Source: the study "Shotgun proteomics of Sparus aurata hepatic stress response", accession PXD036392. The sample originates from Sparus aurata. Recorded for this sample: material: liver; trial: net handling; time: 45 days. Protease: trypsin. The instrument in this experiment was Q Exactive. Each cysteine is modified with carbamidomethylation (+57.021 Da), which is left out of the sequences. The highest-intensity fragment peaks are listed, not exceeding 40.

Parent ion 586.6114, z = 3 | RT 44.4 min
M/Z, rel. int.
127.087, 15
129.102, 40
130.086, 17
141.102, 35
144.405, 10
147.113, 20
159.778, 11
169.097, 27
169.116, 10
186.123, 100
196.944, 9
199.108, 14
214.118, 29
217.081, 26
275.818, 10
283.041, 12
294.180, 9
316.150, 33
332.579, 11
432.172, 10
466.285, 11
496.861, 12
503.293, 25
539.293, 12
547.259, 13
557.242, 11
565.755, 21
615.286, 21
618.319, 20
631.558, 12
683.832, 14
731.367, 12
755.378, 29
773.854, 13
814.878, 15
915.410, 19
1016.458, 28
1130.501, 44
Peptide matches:
#1 NVTDVVNTCHDAGISR | high, 99%
Mods: only the fixed ones; Elemental formula: C70H116N24O27S; Precursor error: -2.2 ppm; Bond coverage: 8 of 15; Protein's organism: Sparus aurata
Fragment matches: 186.123 a2, 1130.501 y10, 316.150 int(VTD), 755.378 y7, 214.118 b2, 1016.458 y9, 217.081 int(TD), 503.293 y5, 565.755 y10^2, 615.286 y11^2, 618.319 y6, 915.410 y8, 557.242 y10-NH3^2